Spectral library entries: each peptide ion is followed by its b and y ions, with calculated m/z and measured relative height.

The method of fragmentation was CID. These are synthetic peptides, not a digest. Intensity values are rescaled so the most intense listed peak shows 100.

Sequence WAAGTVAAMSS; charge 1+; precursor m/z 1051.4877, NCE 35
m/z=324.122 relInt=1 id=y3
m/z=329.161 relInt=2 id=b3
m/z=386.182 relInt=1 id=b4
m/z=395.159 relInt=1 id=y4
m/z=466.197 relInt=3 id=y5
m/z=487.230 relInt=3 id=b5
m/z=565.265 relInt=8 id=y6
m/z=586.298 relInt=28 id=b6
m/z=657.336 relInt=26 id=b7
m/z=666.313 relInt=4 id=y7
m/z=723.334 relInt=6 id=y8
m/z=728.373 relInt=40 id=b8
m/z=794.371 relInt=27 id=y9
m/z=859.413 relInt=100 id=b9
m/z=865.408 relInt=2 id=y10
m/z=946.445 relInt=67 id=b10

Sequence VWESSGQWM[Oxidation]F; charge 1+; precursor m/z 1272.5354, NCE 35
m/z=415.198 relInt=9 id=b3
m/z=499.201 relInt=86 id=y3
m/z=502.230 relInt=17 id=b4
m/z=589.262 relInt=21 id=b5
m/z=627.260 relInt=22 id=y4
m/z=646.283 relInt=20 id=b6
m/z=684.281 relInt=42 id=y5
m/z=771.313 relInt=52 id=y6
m/z=774.342 relInt=97 id=b7
m/z=858.345 relInt=100 id=y7
m/z=960.421 relInt=100 id=b8
m/z=987.388 relInt=54 id=y8
m/z=1107.456 relInt=61 id=b9
m/z=1173.467 relInt=21 id=y9

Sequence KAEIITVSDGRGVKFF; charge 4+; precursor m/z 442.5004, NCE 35
m/z=165.095 relInt=1 id=b3(2+)
m/z=166.086 relInt=13 id=y1
m/z=200.139 relInt=5 id=b2
m/z=221.128 relInt=1 id=y3(2+)
m/z=221.637 relInt=1 id=b4(2+)
m/z=278.179 relInt=25 id=b5(2+)
m/z=299.173 relInt=1 id=y5(2+)
m/z=309.168 relInt=1 id=y8(3+)
m/z=313.155 relInt=11 id=y2
m/z=328.703 relInt=35 id=b6(2+)
m/z=329.182 relInt=35 id=b3
m/z=338.179 relInt=9 id=y9(3+)
m/z=371.201 relInt=54 id=y10(3+)
m/z=377.224 relInt=2 id=y6(2+)
m/z=378.237 relInt=9 id=b7(2+)
m/z=390.887 relInt=3 id=b11(3+)
m/z=404.884 relInt=70 id=y11(3+)
m/z=405.735 relInt=56 id=y7(2+)
m/z=421.753 relInt=10 id=b8(2+)
m/z=441.250 relInt=1 id=y3
m/z=442.266 relInt=1 id=b4
m/z=442.579 relInt=1 id=y12(3+)
m/z=463.248 relInt=14 id=y8(2+)
m/z=479.266 relInt=3 id=b9(2+)
m/z=485.616 relInt=1 id=b14(3+)
m/z=506.764 relInt=73 id=y9(2+)
m/z=507.777 relInt=63 id=b10(2+)
m/z=523.287 relInt=3 id=y14(3+)
m/z=540.318 relInt=1 id=y4
m/z=546.966 relInt=2 id=y15(3+)
m/z=555.350 relInt=38 id=b5
m/z=556.298 relInt=92 id=y10(2+)
m/z=585.828 relInt=2 id=b11(2+)
m/z=597.340 relInt=5 id=y5
m/z=606.822 relInt=100 id=y11(2+)
m/z=614.338 relInt=1 id=b12(2+)
m/z=656.398 relInt=12 id=b6
m/z=663.364 relInt=2 id=y12(2+)
m/z=663.872 relInt=2 id=b13(2+)
m/z=727.920 relInt=1 id=b14(2+)
m/z=753.441 relInt=4 id=y6
m/z=755.466 relInt=3 id=b7
m/z=784.428 relInt=1 id=y14(2+)
m/z=801.454 relInt=1 id=b15(2+)
m/z=810.462 relInt=1 id=y7
m/z=925.489 relInt=1 id=y8
m/z=1012.521 relInt=1 id=y9

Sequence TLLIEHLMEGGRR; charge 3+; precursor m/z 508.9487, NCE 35
m/z=166.114 relInt=1 id=y2(2+)
m/z=175.119 relInt=1 id=y1
m/z=215.139 relInt=8 id=b2
m/z=223.135 relInt=1 id=y4(2+)
m/z=287.656 relInt=1 id=y5(2+)
m/z=328.223 relInt=3 id=b3
m/z=331.220 relInt=1 id=y2
m/z=353.177 relInt=1 id=y6(2+)
m/z=354.208 relInt=1 id=b6(2+)
m/z=388.242 relInt=1 id=y3
m/z=409.719 relInt=1 id=y7(2+)
m/z=441.307 relInt=2 id=b4
m/z=445.263 relInt=3 id=y4
m/z=476.270 relInt=4 id=b8(2+)
m/z=478.248 relInt=6 id=y8(2+)
m/z=540.792 relInt=4 id=b9(2+)
m/z=542.769 relInt=10 id=y9(2+)
m/z=569.302 relInt=1 id=b10(2+)
m/z=570.350 relInt=1 id=b5
m/z=574.306 relInt=2 id=y5
m/z=597.813 relInt=1 id=b11(2+)
m/z=599.311 relInt=31 id=y10(2+)
m/z=655.854 relInt=100 id=y11(2+)
m/z=675.864 relInt=1 id=b12(2+)
m/z=705.346 relInt=1 id=y6
m/z=707.409 relInt=3 id=b6
m/z=712.396 relInt=2 id=y12(2+)
m/z=818.430 relInt=1 id=y7
m/z=820.493 relInt=1 id=b7
m/z=951.533 relInt=1 id=b8
m/z=955.489 relInt=1 id=y8
m/z=1080.576 relInt=1 id=b9
m/z=1084.532 relInt=1 id=y9
m/z=1137.597 relInt=1 id=b10

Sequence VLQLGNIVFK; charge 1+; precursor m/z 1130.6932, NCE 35
m/z=341.218 relInt=11 id=b3
m/z=393.250 relInt=8 id=y3
m/z=454.302 relInt=9 id=b4
m/z=506.334 relInt=20 id=y4
m/z=511.324 relInt=11 id=b5
m/z=620.377 relInt=20 id=y5
m/z=625.367 relInt=37 id=b6
m/z=677.398 relInt=51 id=y6
m/z=738.451 relInt=100 id=b7
m/z=790.482 relInt=76 id=y7
m/z=837.519 relInt=77 id=b8
m/z=918.541 relInt=24 id=y8
m/z=984.588 relInt=49 id=b9
m/z=1031.625 relInt=8 id=y9

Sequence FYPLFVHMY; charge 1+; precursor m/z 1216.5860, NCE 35
m/z=408.192 relInt=1 id=b3
m/z=450.181 relInt=78 id=y3
m/z=521.276 relInt=6 id=b4
m/z=549.249 relInt=23 id=y4
m/z=668.344 relInt=12 id=b5
m/z=696.317 relInt=22 id=y5
m/z=767.413 relInt=28 id=b6
m/z=809.401 relInt=3 id=y6
m/z=904.472 relInt=60 id=b7
m/z=906.454 relInt=100 id=y7
m/z=1035.512 relInt=92 id=b8
m/z=1069.518 relInt=1 id=y8

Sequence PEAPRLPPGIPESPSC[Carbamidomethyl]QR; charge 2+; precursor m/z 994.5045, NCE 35
m/z=298.140 relInt=1 id=b3
m/z=303.178 relInt=1 id=y2
m/z=395.193 relInt=1 id=b4
m/z=458.256 relInt=1 id=b9(2+)
m/z=463.208 relInt=1 id=y3
m/z=537.256 relInt=1 id=y9(2+)
m/z=550.240 relInt=1 id=y4
m/z=551.294 relInt=6 id=b5
m/z=563.324 relInt=1 id=b11(2+)
m/z=614.293 relInt=1 id=y11(2+)
m/z=647.293 relInt=4 id=y5
m/z=662.819 relInt=3 id=y12(2+)
m/z=664.378 relInt=5 id=b6
m/z=671.362 relInt=1 id=b13(2+)
m/z=719.361 relInt=1 id=y13(2+)
m/z=719.888 relInt=1 id=b14(2+)
m/z=734.325 relInt=21 id=y6
m/z=761.430 relInt=1 id=b7
m/z=763.404 relInt=1 id=b15(2+)
m/z=797.412 relInt=4 id=y14(2+)
m/z=843.419 relInt=1 id=b16(2+)
m/z=845.938 relInt=11 id=y15(2+)
m/z=858.483 relInt=1 id=b8
m/z=863.368 relInt=1 id=y7
m/z=881.457 relInt=100 id=y16(2+)
m/z=907.449 relInt=2 id=b17(2+)
m/z=915.505 relInt=3 id=b9
m/z=945.978 relInt=2 id=y17(2+)
m/z=960.420 relInt=11 id=y8
m/z=1028.589 relInt=9 id=b10
m/z=1073.504 relInt=1 id=y9
m/z=1125.641 relInt=1 id=b11
m/z=1130.526 relInt=4 id=y10
m/z=1227.579 relInt=5 id=y11
m/z=1254.684 relInt=16 id=b12
m/z=1324.631 relInt=21 id=y12
m/z=1341.716 relInt=2 id=b13
m/z=1437.715 relInt=5 id=y13
m/z=1438.769 relInt=3 id=b14
m/z=1525.801 relInt=1 id=b15
m/z=1685.832 relInt=1 id=b16
m/z=1690.869 relInt=1 id=y15
m/z=1813.890 relInt=2 id=b17

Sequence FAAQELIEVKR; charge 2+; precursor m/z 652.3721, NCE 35
m/z=219.113 relInt=10 id=b2
m/z=290.150 relInt=6 id=b3
m/z=303.214 relInt=11 id=y2
m/z=402.282 relInt=22 id=y3
m/z=418.208 relInt=8 id=b4
m/z=507.801 relInt=13 id=y8(2+)
m/z=531.325 relInt=49 id=y4
m/z=543.319 relInt=100 id=y9(2+)
m/z=547.251 relInt=9 id=b5
m/z=578.838 relInt=23 id=y10(2+)
m/z=644.409 relInt=77 id=y5
m/z=660.335 relInt=4 id=b6
m/z=757.493 relInt=51 id=y6
m/z=773.419 relInt=9 id=b7
m/z=886.536 relInt=53 id=y7
m/z=902.462 relInt=7 id=b8
m/z=1001.530 relInt=8 id=b9
m/z=1014.594 relInt=18 id=y8
m/z=1085.631 relInt=19 id=y9
m/z=1129.625 relInt=2 id=b10
m/z=1156.668 relInt=1 id=y10

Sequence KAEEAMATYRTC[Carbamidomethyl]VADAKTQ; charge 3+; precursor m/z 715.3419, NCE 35
m/z=200.139 relInt=1 id=b2
m/z=224.132 relInt=1 id=y4(2+)
m/z=248.124 relInt=11 id=y2
m/z=265.134 relInt=1 id=b5(2+)
m/z=317.164 relInt=1 id=y6(2+)
m/z=329.182 relInt=2 id=b3
m/z=366.173 relInt=1 id=b7(2+)
m/z=376.219 relInt=2 id=y3
m/z=446.713 relInt=1 id=y8(2+)
m/z=447.256 relInt=20 id=y4
m/z=458.225 relInt=2 id=b4
m/z=497.237 relInt=2 id=y9(2+)
m/z=498.229 relInt=1 id=b9(2+)
m/z=529.262 relInt=5 id=b5
m/z=562.283 relInt=4 id=y5
m/z=575.288 relInt=2 id=y10(2+)
m/z=576.279 relInt=5 id=b10(2+)
m/z=633.320 relInt=16 id=y6
m/z=656.819 relInt=9 id=y11(2+)
m/z=706.818 relInt=14 id=b12(2+)
m/z=707.343 relInt=14 id=y12(2+)
m/z=731.339 relInt=4 id=b7
m/z=732.389 relInt=3 id=y7
m/z=742.862 relInt=20 id=y13(2+)
m/z=756.353 relInt=8 id=b13(2+)
m/z=791.871 relInt=8 id=b14(2+)
m/z=808.382 relInt=24 id=y14(2+)
m/z=832.387 relInt=6 id=b8
m/z=843.901 relInt=23 id=y15(2+)
m/z=849.385 relInt=100 id=b15(2+)
m/z=884.903 relInt=33 id=b16(2+)
m/z=892.419 relInt=2 id=y8
m/z=908.422 relInt=15 id=y16(2+)
m/z=948.951 relInt=83 id=b17(2+)
m/z=972.943 relInt=30 id=y17(2+)
m/z=993.467 relInt=2 id=y9
m/z=995.450 relInt=2 id=b9
m/z=999.475 relInt=20 id=b18(2+)
m/z=1008.462 relInt=66 id=y18(2+)
m/z=1149.568 relInt=1 id=y10
m/z=1151.551 relInt=1 id=b10
m/z=1252.599 relInt=1 id=b11
m/z=1312.631 relInt=1 id=y11
m/z=1412.630 relInt=1 id=b12
m/z=1413.679 relInt=1 id=y12
m/z=1484.716 relInt=1 id=y13
m/z=1511.698 relInt=1 id=b13
m/z=1582.735 relInt=1 id=b14
m/z=1697.762 relInt=1 id=b15
m/z=1768.799 relInt=1 id=b16

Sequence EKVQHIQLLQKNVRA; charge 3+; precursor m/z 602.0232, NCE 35
m/z=173.116 relInt=1 id=y3(2+)
m/z=230.137 relInt=1 id=y4(2+)
m/z=243.140 relInt=7 id=b4(2+)
m/z=246.156 relInt=4 id=y2
m/z=258.145 relInt=9 id=b2
m/z=294.185 relInt=3 id=y5(2+)
m/z=345.224 relInt=6 id=y3
m/z=357.213 relInt=12 id=b3
m/z=358.214 relInt=10 id=y6(2+)
m/z=368.211 relInt=6 id=b6(2+)
m/z=414.756 relInt=29 id=y7(2+)
m/z=432.240 relInt=10 id=b7(2+)
m/z=459.267 relInt=28 id=y4
m/z=471.298 relInt=27 id=y8(2+)
m/z=485.272 relInt=25 id=b4
m/z=535.327 relInt=38 id=y9(2+)
m/z=545.324 relInt=23 id=b9(2+)
m/z=587.362 relInt=51 id=y5
m/z=591.870 relInt=9 id=y10(2+)
m/z=609.354 relInt=4 id=b10(2+)
m/z=622.331 relInt=7 id=b5
m/z=660.399 relInt=59 id=y11(2+)
m/z=673.401 relInt=4 id=b11(2+)
m/z=715.421 relInt=45 id=y6
m/z=724.428 relInt=68 id=y12(2+)
m/z=730.423 relInt=9 id=b12(2+)
m/z=735.415 relInt=2 id=b6
m/z=773.962 relInt=100 id=y13(2+)
m/z=779.957 relInt=12 id=b13(2+)
m/z=828.505 relInt=10 id=y7
m/z=863.473 relInt=4 id=b7
m/z=941.589 relInt=9 id=y8
m/z=976.557 relInt=3 id=b8
m/z=1069.648 relInt=5 id=y9
m/z=1089.641 relInt=2 id=b9
m/z=1182.732 relInt=2 id=y10
m/z=1217.700 relInt=2 id=b10

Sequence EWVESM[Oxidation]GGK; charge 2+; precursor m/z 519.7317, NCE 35
m/z=204.134 relInt=1 id=y2
m/z=248.115 relInt=1 id=y5(2+)
m/z=261.156 relInt=12 id=y3
m/z=312.637 relInt=1 id=y6(2+)
m/z=316.129 relInt=7 id=b2
m/z=362.171 relInt=29 id=y7(2+)
m/z=408.191 relInt=11 id=y4
m/z=415.198 relInt=4 id=b3
m/z=455.210 relInt=4 id=y8(2+)
m/z=495.223 relInt=86 id=y5
m/z=544.240 relInt=1 id=b4
m/z=624.266 relInt=100 id=y6
m/z=631.272 relInt=1 id=b5
m/z=723.334 relInt=40 id=y7
m/z=778.308 relInt=2 id=b6
m/z=835.329 relInt=1 id=b7
m/z=892.351 relInt=3 id=b8
m/z=909.413 relInt=1 id=y8

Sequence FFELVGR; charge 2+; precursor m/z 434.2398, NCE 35
m/z=175.119 relInt=1 id=y1
m/z=222.650 relInt=1 id=y4(2+)
m/z=232.140 relInt=11 id=y2
m/z=287.171 relInt=1 id=y5(2+)
m/z=295.144 relInt=43 id=b2
m/z=331.209 relInt=17 id=y3
m/z=360.706 relInt=2 id=y6(2+)
m/z=424.187 relInt=15 id=b3
m/z=444.293 relInt=24 id=y4
m/z=537.271 relInt=10 id=b4
m/z=573.336 relInt=100 id=y5
m/z=636.339 relInt=7 id=b5
m/z=693.361 relInt=1 id=b6
m/z=720.404 relInt=6 id=y6

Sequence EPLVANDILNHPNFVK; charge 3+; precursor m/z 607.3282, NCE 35
m/z=227.103 relInt=1 id=b2
m/z=246.181 relInt=1 id=y2
m/z=340.187 relInt=1 id=b3
m/z=371.206 relInt=1 id=y6(2+)
m/z=393.250 relInt=10 id=y3
m/z=428.227 relInt=1 id=y7(2+)
m/z=439.255 relInt=1 id=b4
m/z=484.769 relInt=1 id=y8(2+)
m/z=507.293 relInt=1 id=y4
m/z=510.292 relInt=1 id=b5
m/z=541.311 relInt=1 id=y9(2+)
m/z=598.825 relInt=2 id=y10(2+)
m/z=624.335 relInt=1 id=b6
m/z=655.846 relInt=18 id=y11(2+)
m/z=657.346 relInt=4 id=b12(2+)
m/z=691.365 relInt=76 id=y12(2+)
m/z=714.367 relInt=1 id=b13(2+)
m/z=739.362 relInt=1 id=b7
m/z=740.899 relInt=8 id=y13(2+)
m/z=741.404 relInt=8 id=y6
m/z=787.902 relInt=1 id=b14(2+)
m/z=797.441 relInt=100 id=y14(2+)
m/z=837.436 relInt=1 id=b15(2+)
m/z=845.967 relInt=1 id=y15(2+)
m/z=852.446 relInt=1 id=b8
m/z=965.530 relInt=1 id=b9
m/z=968.531 relInt=1 id=y8
m/z=1079.573 relInt=1 id=b10
m/z=1081.615 relInt=1 id=y9
m/z=1196.642 relInt=1 id=y10